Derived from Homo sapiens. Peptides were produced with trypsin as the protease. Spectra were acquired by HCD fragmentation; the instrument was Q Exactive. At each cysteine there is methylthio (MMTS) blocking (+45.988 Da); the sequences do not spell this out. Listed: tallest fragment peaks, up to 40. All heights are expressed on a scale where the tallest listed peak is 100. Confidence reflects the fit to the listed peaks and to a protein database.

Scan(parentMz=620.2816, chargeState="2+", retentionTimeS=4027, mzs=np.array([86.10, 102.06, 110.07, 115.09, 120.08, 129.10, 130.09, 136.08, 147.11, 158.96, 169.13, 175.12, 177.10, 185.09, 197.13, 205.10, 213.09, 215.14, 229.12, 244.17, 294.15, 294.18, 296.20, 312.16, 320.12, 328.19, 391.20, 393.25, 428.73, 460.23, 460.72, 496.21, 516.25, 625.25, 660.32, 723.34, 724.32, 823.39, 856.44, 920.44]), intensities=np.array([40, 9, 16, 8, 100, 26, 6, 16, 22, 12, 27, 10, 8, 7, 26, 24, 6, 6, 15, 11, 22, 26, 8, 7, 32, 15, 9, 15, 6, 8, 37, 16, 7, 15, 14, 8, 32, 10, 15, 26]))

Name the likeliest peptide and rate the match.
FGDPVVQ[Deamidated]SDM[Oxidation]K
Certainty: 0.99

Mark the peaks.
[(147.11, "y1"), (294.15, "y2"), (496.21, "y4"), (625.25, "y5"), (724.32, "y6"), (823.39, "y7"), (920.44, "y8"), (460.72, "y8(2+)"), (205.10, "b2"), (320.12, "b3"), (516.25, "b5"), (129.10, "y1-H2O"), (130.09, "y1-NH3"), (660.32, "y6-CH4SO"), (856.44, "y8-CH4SO"), (428.73, "y8-CH4SO(2+)"), (177.10, "a2"), (169.13, "internal-PV-CO"), (185.09, "internal-DP-CO"), (197.13, "internal-PV"), (213.09, "internal-DP"), (229.12, "internal-VQ[Deamidated]"), (296.20, "internal-PVV"), (312.16, "internal-DPV"), (328.19, "internal-VVQ[Deamidated]"), (120.08, "F immonium")]

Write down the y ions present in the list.
y1, y2, y4, y5, y6, y7 and y8.

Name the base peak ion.
The signal at m/z 120.08 corresponds to F immonium, namely the immonium ion of phenylalanine.

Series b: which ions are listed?
b2, b3 and b5.